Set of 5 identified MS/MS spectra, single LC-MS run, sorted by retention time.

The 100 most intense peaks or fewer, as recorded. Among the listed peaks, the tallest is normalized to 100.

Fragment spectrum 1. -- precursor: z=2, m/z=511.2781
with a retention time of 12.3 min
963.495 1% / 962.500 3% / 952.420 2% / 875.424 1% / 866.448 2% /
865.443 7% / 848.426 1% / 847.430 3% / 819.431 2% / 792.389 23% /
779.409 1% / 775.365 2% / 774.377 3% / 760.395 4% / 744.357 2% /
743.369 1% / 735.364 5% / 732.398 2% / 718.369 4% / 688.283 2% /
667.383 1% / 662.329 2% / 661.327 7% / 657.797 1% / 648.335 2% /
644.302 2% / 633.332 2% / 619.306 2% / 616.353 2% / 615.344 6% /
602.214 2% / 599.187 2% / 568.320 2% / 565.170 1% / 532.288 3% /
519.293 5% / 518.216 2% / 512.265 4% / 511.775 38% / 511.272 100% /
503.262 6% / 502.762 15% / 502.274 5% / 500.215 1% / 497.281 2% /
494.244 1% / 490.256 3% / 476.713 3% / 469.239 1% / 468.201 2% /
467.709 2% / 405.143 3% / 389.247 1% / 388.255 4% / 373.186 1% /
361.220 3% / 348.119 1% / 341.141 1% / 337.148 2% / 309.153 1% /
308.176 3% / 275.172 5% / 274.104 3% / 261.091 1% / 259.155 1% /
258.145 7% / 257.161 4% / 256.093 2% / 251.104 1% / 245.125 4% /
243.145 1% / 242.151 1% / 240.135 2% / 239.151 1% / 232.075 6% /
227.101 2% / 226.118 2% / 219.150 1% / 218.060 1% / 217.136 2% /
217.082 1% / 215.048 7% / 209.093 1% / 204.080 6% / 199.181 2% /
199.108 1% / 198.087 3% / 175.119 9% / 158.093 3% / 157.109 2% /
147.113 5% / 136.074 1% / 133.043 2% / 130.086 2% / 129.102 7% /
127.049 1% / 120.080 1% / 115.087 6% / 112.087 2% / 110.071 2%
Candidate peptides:
1. RFVEEVSR, probability 0.99
Fragment ions:
175.12 y1
361.22 y3
490.26 y4
619.31 y5
718.37 y6
865.44 y7
532.29 b4
661.33 b5
760.40 b6
847.43 b7
157.11 y1-H2O
158.09 y1-NH3
245.13 y2-NH3
644.30 b5-NH3
743.37 b6-NH3
633.33 a5
819.43 a7
502.27 precursor-H2O^2+
502.76 precursor-NH3^2+
511.27 precursor^2+
112.09 R-NH3 immonium
120.08 F immonium
503.26 precursor-NH3^2+ 13C
511.78 precursor^2+ 13C
662.33 b5 13C
848.43 b7 13C
866.45 y7 13C
Probably mixed in: AC[Carbamidomethyl]GSEMLQK, charge 2, m/z 512.23; its peaks: y1 147.11, b2 232.08, y2 275.17, y3 388.26, y4 519.29, y5 648.34, y7 792.39, y8 952.42

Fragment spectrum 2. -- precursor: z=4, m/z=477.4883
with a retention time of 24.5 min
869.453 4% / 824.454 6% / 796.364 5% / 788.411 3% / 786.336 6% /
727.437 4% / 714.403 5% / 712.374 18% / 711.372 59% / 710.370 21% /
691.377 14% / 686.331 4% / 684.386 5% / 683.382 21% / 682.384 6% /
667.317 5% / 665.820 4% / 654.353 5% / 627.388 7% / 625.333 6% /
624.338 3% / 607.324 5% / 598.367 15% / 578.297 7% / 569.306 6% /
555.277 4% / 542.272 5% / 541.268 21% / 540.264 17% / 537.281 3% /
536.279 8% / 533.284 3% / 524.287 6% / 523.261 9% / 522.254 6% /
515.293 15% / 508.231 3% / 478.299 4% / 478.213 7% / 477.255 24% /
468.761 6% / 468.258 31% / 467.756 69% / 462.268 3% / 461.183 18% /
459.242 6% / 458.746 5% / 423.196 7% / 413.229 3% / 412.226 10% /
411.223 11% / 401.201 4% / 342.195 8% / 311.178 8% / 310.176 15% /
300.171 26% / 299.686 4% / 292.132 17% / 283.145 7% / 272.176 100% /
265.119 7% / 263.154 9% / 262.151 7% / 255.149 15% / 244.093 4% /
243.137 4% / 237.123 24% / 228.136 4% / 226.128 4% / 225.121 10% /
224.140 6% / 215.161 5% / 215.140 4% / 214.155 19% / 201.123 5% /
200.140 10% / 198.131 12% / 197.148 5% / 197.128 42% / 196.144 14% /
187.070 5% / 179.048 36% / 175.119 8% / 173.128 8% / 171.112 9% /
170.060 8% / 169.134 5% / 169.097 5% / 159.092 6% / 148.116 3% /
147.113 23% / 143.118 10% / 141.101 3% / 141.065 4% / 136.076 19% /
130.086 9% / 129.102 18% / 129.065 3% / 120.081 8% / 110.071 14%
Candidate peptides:
1. VAHDLMEIEGEPAPDRK, probability 0.90
Fragment ions:
147.11 y1
515.29 y4
683.38 y6
342.20 y6^2+
869.45 y8
686.33 y12^2+
171.11 b2
423.20 b4
536.28 b5
667.32 b6
796.36 b7
129.10 y1-H2O
130.09 y1-NH3
569.31 y5-NH3
143.12 a2
110.07 H immonium
148.12 y1 13C
537.28 b5 13C
684.39 y6 13C

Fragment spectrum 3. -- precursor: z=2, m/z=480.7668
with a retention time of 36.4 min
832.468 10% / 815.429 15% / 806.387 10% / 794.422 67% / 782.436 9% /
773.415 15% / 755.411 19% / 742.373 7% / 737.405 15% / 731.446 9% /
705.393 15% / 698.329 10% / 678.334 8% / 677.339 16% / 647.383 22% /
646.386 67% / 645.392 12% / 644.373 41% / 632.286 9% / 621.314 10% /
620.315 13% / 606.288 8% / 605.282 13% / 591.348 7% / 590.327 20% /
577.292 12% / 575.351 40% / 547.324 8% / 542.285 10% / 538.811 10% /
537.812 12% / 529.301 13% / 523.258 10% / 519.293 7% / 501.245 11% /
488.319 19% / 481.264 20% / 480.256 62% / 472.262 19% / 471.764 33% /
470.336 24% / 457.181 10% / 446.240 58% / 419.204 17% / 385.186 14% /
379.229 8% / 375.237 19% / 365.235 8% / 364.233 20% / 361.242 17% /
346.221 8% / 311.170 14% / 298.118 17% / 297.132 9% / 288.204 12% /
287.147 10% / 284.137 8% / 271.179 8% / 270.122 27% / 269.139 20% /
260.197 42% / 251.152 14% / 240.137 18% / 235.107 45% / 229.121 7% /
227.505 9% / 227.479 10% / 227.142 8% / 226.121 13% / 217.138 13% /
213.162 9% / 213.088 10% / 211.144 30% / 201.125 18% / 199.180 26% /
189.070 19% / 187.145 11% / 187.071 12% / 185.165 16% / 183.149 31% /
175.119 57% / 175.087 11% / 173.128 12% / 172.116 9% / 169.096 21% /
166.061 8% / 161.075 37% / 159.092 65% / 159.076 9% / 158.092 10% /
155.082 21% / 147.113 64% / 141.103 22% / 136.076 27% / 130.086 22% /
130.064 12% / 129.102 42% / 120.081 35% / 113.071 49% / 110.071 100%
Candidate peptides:
1. QWASLSLR, probability 0.99
Fragment ions:
175.12 y1
288.20 y2
375.24 y3
488.32 y4
575.35 y5
646.39 y6
832.47 y7
158.09 y1-NH3
271.18 y2-NH3
297.13 b2-H2O
298.12 b2-NH3
287.15 a2
471.76 precursor-H2O^2+
159.09 W immonium
472.26 precursor-H2O^2+ 13C

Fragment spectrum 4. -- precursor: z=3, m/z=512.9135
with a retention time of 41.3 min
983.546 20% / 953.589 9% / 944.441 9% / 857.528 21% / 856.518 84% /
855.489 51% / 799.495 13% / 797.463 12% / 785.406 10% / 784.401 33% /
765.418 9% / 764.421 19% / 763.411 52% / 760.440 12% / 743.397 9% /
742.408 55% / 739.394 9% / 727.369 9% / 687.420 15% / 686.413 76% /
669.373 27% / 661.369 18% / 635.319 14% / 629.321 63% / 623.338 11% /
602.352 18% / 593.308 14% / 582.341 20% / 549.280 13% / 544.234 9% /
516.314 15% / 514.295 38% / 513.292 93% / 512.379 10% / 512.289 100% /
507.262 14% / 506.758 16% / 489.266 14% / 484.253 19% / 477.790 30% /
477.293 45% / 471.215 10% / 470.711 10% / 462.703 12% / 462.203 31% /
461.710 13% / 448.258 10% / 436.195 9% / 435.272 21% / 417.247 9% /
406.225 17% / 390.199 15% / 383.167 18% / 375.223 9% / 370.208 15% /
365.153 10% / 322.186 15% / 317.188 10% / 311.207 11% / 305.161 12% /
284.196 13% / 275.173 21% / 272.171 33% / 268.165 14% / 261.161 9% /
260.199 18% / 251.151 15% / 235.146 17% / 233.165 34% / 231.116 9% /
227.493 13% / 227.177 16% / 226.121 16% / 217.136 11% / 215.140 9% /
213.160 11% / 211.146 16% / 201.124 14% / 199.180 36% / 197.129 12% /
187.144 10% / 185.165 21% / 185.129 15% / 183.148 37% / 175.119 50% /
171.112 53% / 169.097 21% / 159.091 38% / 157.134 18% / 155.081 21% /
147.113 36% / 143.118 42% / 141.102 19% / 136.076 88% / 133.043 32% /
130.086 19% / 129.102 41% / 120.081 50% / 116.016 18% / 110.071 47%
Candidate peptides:
1. GHSTPLC[Carbamidomethyl]DSFIFR, probability 0.99
Fragment ions:
175.12 y1
322.19 y2
435.27 y3
582.34 y4
669.37 y5
784.40 y6
944.44 y7
383.17 b4
593.31 b6
305.16 y2-NH3
365.15 b4-H2O
462.20 b5-H2O
110.07 H immonium
120.08 F immonium
133.04 C(cam) immonium
785.41 y6 13C

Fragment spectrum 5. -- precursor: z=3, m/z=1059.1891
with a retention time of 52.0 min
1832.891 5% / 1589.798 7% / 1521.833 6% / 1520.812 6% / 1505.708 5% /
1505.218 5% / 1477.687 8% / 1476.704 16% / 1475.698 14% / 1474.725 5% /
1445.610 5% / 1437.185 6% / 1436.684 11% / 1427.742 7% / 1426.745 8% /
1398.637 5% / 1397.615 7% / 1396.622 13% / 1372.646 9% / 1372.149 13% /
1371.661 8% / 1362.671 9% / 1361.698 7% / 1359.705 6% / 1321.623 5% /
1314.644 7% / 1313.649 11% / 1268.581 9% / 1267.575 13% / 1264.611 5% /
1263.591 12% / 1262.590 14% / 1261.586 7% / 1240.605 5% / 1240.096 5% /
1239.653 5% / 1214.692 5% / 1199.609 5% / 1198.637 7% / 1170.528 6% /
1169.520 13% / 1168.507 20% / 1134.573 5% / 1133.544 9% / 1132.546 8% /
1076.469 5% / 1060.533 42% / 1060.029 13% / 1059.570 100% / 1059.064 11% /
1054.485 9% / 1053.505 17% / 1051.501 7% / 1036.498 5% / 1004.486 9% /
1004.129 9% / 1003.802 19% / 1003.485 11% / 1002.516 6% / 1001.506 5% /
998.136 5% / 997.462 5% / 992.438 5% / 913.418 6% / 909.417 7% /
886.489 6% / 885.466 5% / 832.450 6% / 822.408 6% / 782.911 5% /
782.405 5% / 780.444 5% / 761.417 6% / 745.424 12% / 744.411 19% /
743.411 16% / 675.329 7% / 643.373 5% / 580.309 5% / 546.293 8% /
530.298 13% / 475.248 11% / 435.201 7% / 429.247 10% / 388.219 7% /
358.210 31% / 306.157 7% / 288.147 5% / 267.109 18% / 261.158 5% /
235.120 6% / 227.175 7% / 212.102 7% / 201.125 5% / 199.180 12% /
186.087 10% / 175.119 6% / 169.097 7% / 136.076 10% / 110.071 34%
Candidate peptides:
1. LISQTGPVHAPIFTMSVEVDGSSFEASGPSK, probability 0.99
Fragment ions:
388.22 y4
475.25 y5
546.29 y6
675.33 y7
822.41 y8
909.42 y9
1053.51 y11
1168.51 y12
1267.58 y13
1396.62 y14
1240.10 y24^2+
227.18 b2
1214.69 b12
1477.69 y15-H2O
199.18 a2
306.16 internal-HAP
358.21 internal-PIF
429.25 internal-APIF
110.07 H immonium
1169.52 y12 13C
1170.53 y12 13C2
1240.61 y24^2+ 13C
1268.58 y13 13C
1397.62 y14 13C

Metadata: The sample was taken from Bos taurus. Experimental condition: strain: Holstein; material: rumen epithelium. enzyme=trypsin. For these measurements the instrument was Q Exactive HF and fragmentation was done by HCD.